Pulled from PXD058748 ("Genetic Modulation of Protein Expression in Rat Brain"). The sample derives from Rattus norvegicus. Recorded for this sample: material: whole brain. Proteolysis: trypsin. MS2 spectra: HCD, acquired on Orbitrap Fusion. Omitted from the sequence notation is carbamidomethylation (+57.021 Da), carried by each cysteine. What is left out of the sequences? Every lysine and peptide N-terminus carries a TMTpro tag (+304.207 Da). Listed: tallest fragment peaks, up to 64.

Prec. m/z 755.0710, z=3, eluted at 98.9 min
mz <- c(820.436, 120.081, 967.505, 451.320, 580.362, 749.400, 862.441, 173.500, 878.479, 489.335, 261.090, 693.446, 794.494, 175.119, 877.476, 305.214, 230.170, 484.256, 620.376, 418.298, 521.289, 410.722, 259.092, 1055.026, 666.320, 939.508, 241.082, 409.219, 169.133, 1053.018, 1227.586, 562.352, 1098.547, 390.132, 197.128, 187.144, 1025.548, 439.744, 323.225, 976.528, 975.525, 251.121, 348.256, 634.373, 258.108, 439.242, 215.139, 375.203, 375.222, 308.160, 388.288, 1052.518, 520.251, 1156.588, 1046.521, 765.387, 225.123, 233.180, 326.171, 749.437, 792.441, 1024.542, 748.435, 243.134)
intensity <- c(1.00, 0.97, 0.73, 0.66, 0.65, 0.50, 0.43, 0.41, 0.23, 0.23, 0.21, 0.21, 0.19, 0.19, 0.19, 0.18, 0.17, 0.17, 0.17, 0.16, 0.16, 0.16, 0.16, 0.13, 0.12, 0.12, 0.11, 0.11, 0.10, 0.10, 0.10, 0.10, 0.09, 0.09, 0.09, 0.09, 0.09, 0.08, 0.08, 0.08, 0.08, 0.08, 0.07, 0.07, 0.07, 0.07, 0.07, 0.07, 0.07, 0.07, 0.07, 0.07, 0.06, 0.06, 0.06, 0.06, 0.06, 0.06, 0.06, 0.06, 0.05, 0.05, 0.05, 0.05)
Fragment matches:
- 451.320: y1 +K
- 580.362: y2 +E
- 693.446: y3 +L
- 794.494: y4 +T
- 521.289: b2 +SE
- 634.373: b3 +L
- 749.400: b4 +D
- 820.436: b5 +A
- 967.505: b6 +F
- 1098.547: b7 +M
- 1227.586: b8 +E
- 562.352: y2-18
- 792.441: a5
- 939.508: a6
- 187.144: int. LT-28
- 197.128: int. LT-18
- 215.139: int. LT
- 225.123: int. EL-18
- 241.082: int. EE-18
- 243.134: int. EL
- 259.092: int. EE
- 261.090: int. ME
- 390.132: int. MEE
- 120.081: immonium F
- 305.214: intact tag
Sequences that fit:
- SELDAFMEELTLEK (0.99)
Chemical formula: C88[13C]14H165N17[15N]4O33S
Precursor error: -1.7 ppm
Explained intensity: 59%
Backbone bonds with an ion: 11 of 13
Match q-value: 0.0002
Protein: Zinc finger protein 483 (Zfp483, A6KDV6)
Observed mass: 2262.191 Da